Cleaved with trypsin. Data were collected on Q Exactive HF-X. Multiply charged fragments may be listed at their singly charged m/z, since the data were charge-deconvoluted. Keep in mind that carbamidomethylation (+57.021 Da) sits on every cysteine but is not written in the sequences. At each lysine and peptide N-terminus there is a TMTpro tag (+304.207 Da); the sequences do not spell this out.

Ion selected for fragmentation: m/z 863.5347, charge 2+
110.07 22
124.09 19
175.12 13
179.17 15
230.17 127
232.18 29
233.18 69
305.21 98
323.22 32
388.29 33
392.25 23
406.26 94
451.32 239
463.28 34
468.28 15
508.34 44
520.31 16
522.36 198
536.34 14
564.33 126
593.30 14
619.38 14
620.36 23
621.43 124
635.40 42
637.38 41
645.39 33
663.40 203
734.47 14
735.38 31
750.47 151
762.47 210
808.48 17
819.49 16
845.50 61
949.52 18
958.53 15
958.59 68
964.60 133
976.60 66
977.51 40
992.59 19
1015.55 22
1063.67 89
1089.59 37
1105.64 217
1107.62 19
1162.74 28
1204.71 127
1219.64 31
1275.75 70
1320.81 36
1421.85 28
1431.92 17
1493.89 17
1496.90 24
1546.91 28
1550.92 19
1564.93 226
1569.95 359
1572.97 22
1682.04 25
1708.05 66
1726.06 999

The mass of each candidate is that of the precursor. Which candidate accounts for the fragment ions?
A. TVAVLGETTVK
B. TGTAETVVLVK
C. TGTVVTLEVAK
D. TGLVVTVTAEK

Selected: C, TGTVVTLEVAK. Matched b and y fragment ions: 4 for A, 7 for B, 17 for C and 5 for D.

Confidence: 0.99
Identified fragments: 451.32 y1, 522.36 y2, 621.43 y3, 750.47 y4, 964.60 y6, 1063.67 y7, 1162.74 y8, 1320.81 y10, 406.26 b1, 463.28 b2, 564.33 b3, 663.40 b4, 762.47 b5, 976.60 b7, 1105.64 b8, 1204.71 b9, 1275.75 b10, 645.39 b4-H2O, 845.50 b6-H2O, 958.59 b7-H2O, 536.34 a3, 635.40 a4, 734.47 a5, 1726.06 p, 305.21 cleaved tag